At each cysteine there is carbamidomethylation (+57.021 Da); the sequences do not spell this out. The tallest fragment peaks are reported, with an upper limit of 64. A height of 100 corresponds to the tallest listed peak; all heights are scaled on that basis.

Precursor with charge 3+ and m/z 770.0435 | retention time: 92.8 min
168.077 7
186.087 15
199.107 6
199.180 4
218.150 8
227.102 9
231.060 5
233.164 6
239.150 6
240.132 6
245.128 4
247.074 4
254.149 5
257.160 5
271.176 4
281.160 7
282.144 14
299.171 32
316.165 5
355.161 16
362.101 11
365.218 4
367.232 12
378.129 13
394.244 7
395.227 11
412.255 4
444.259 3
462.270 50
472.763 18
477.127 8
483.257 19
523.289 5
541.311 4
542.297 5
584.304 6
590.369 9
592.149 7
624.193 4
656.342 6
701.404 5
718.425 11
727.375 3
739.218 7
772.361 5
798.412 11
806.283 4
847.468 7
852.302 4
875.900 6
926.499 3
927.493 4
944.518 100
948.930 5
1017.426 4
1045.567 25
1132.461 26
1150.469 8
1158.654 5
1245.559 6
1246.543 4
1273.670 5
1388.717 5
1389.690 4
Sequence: QGLLFDDMDDLTPEQKPFAK
P(correct): 0.99
PTMs: none | Error: -0.3 ppm | Backbone bonds with an ion: 14 of 19 | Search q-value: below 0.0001 | Source protein: Malolactic enzyme (IGS65_008360, A0AAX1K1Q5) | Position in protein: 326-345 | Species: Streptococcus mutans
Assigned peaks: 168.077 is b2-H2O, 186.087 is b2, 199.107 is internal TP, 218.150 is y2, 227.102 is internal PE, 231.060 is internal DD, 245.128 is internal PF, 247.074 is internal DM, 257.160 is internal QK, 271.176 is a3, 281.160 is b3-H2O, 282.144 is b3-NH3, 299.171 is b3, 316.165 is internal PFA, 355.161 is internal PEQ, 362.101 is internal DDM, 365.218 is y3, 378.129 is internal FDD, 394.244 is b4-H2O, 395.227 is b4-NH3, 412.255 is b4, 444.259 is y4-H2O, 462.270 is y4, 472.763 is y8++, 477.127 is internal DDMD, 483.257 is internal PEQK, 523.289 is y9++, 541.311 is b5-H2O, 542.297 is b5-NH3, 590.369 is y5, 656.342 is b6-H2O, 701.404 is y6-NH3, 718.425 is y6, 727.375 is internal PEQKPF, 847.468 is y7, 927.493 is y8-NH3, 944.518 is y8, 948.930 is y16++, 1017.426 is b9-H2O, 1045.567 is y9, 1132.461 is b10-H2O, 1150.469 is b10, 1158.654 is y10, 1273.670 is y11, 1388.717 is y12

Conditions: The sample derives from Streptococcus mutans serotype C. The peptides come from proteins digested with trypsin. Mass spectrometer used: Q Exactive HF.